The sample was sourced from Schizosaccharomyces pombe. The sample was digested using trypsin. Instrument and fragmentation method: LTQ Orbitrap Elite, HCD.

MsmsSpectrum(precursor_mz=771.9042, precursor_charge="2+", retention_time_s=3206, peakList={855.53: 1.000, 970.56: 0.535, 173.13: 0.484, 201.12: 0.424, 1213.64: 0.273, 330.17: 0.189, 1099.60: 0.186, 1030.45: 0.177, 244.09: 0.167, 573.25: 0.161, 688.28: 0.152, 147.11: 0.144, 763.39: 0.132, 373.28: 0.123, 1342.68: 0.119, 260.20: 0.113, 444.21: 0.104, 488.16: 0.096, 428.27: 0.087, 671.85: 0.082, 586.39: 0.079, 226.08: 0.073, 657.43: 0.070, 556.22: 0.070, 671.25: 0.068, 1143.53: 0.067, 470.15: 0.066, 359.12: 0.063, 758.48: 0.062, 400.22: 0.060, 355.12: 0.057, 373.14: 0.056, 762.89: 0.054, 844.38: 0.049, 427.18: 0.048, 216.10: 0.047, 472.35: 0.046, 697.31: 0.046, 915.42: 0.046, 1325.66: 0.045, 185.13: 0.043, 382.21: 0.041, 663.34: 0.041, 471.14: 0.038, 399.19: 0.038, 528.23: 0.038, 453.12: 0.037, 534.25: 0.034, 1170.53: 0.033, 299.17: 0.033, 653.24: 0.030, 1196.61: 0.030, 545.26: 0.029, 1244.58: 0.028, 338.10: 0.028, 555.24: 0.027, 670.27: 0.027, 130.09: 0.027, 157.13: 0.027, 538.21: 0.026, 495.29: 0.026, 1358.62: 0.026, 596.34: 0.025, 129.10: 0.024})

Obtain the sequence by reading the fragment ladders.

Precursor m/z 771.9042, charge 2+, neutral mass 1541.794 Da.

Stepping through the y ions from the C-terminus, beginning from water plus a proton (19.018):
y1 147.11: +128.09 = K
y2 260.20: +113.09 = L/I
y3 373.28: +113.08 = L/I
y4 472.35: +99.07 = V
y5 586.39: +114.04 = N
y6 657.43: +71.04 = A
y7 758.48: +101.05 = T
y8 855.53: +97.05 = P
y9 970.56: +115.03 = D
y10 1099.60: +129.04 = E
y11 1213.64: +114.04 = N
y12 1342.68: +129.04 = E
From the final y ion to the full peptide (MH+): 200.12 = a gap (could be L/I + S, or T + V, in either order)

b-ion series, N-terminus onward, starting at 1.007 (a proton):
b2 201.12: +200.11 = a gap (could be L/I + S, or T + V, in either order)
b3 330.17: +129.05 = E
b4 444.21: +114.04 = N
b5 573.25: +129.04 = E
b6 688.28: +115.03 = D
b ion 1170.53: +482.25 = an open gap
MH+ less water exceeds the last b ion by 354.26, corresponding to an open gap

Partial sequence: [200.11]ENEDPTANVLLK. Each L may be isoleucine.

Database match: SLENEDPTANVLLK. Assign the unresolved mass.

200.11 Da is SL, whose residues add up to 200.116.
Peptide mass: 1541.794 Da (calculated).

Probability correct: 99%
Marked peaks: y1 (147.11); y2 (260.20); y3 (373.28); y4 (472.35); y5 (586.39); y6 (657.43); y7 (758.48); y8 (855.53); y8^2 (428.27); y9 (970.56); y10 (1099.60); y11 (1213.64); y12 (1342.68); y12^2 (671.85); b2 (201.12); b3 (330.17); b4 (444.21); b5 (573.25); b6 (688.28); b11 (1170.53); y1-H2O (129.10); y1-NH3 (130.09); y11-NH3 (1196.61); y12-NH3 (1325.66); y12-NH3^2 (663.34); b4-NH3 (427.18); b5-H2O (555.24); b5-NH3 (556.22); b6-H2O (670.27); b6-NH3 (671.25); a2 (173.13); a5 (545.26); parent-NH3^2 (763.39); internal EN-CO (216.10); internal EN-H2O (226.08); internal EN (244.09); internal ENE-H2O (355.12); internal NED (359.12); internal ENE (373.14); internal ENED (488.16); internal PTANVL (596.34)